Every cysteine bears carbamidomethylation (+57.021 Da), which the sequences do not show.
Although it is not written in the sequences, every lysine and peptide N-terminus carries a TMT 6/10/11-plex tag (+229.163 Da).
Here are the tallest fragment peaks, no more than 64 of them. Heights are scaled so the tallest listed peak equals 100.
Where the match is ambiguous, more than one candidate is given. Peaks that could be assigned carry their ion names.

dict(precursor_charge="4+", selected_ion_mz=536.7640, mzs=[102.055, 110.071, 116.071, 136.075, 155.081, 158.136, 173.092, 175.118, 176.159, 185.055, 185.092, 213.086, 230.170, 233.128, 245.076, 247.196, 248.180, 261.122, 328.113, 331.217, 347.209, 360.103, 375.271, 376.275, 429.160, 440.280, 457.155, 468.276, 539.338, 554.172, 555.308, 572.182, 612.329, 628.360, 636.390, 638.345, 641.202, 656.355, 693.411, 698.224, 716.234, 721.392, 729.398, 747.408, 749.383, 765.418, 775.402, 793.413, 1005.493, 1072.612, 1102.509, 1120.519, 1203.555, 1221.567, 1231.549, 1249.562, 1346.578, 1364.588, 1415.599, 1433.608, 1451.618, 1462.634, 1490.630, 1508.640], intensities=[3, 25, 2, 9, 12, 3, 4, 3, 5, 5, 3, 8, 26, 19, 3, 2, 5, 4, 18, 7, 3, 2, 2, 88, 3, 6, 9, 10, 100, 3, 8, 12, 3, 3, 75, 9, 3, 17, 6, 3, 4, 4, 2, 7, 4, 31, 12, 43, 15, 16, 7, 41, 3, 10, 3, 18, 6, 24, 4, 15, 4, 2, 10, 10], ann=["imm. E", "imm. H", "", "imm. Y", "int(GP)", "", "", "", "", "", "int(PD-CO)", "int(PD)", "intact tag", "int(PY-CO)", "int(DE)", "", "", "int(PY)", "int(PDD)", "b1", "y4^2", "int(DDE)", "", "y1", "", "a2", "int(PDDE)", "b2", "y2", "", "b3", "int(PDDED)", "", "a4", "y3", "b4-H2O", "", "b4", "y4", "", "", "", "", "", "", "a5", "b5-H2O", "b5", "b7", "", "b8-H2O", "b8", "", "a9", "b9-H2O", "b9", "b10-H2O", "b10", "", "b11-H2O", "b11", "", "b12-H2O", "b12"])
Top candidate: THSTHPDDEDSGPYK - 0.99
Chemical formula: C86[13C]8H140N22[15N]2O33; Backbone bonds with an ion: 13 of 14; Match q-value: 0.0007; Source protein: DNA-directed RNA polymerase subunit (NEMVEDRAFT_v1g229643, A7S8F9); Position in protein: 610-624; Taxon: Nematostella vectensis

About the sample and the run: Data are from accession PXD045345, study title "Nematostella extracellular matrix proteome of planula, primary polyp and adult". In terms of species, the sample is from Nematostella vectensis. Recorded for this sample: material: decellularized mesoglea (extracellular matrix). The peptides result from digestion with trypsin. The spectra were recorded on Q Exactive.